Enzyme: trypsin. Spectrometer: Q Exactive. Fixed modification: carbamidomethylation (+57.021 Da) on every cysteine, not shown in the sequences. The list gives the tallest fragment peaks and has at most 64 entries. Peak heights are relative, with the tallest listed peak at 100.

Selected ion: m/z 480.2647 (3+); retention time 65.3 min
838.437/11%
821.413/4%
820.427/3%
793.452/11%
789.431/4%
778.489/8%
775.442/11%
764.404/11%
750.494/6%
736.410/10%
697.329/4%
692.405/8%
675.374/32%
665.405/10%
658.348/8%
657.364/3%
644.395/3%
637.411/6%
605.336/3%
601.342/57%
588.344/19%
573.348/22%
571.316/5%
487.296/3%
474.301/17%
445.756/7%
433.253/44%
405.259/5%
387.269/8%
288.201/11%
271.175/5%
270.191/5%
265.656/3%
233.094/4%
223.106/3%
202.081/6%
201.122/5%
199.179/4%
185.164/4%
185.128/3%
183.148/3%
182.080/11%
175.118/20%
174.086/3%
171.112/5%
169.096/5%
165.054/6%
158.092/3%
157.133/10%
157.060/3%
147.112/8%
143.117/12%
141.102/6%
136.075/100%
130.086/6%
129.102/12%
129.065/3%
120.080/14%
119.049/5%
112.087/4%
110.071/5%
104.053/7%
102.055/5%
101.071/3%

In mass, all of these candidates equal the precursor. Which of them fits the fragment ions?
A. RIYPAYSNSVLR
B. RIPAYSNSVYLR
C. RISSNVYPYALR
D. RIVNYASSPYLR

A. How many b and y ions match? 12 for A, 5 for B, 5 for C and 3 for D.

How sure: 99%
Peaks accounted for:
112.087,R-17 immonium
136.075,Y immonium
141.102,internal PA-28
158.092,y1-17
169.096,internal PA
174.086,internal SN-28
175.118,y1
202.081,internal SN
265.656,b4^2
270.191,b2
271.175,y2-17
288.201,y2
387.269,y3
405.259,a3
433.253,b3
474.301,y4
571.316,y5-17
573.348,a5
588.344,y5
601.342,b5
657.364,y6-18
658.348,y6-17
675.374,y6
736.410,a6
764.404,b6
820.427,y7-18
821.413,y7-17
838.437,y7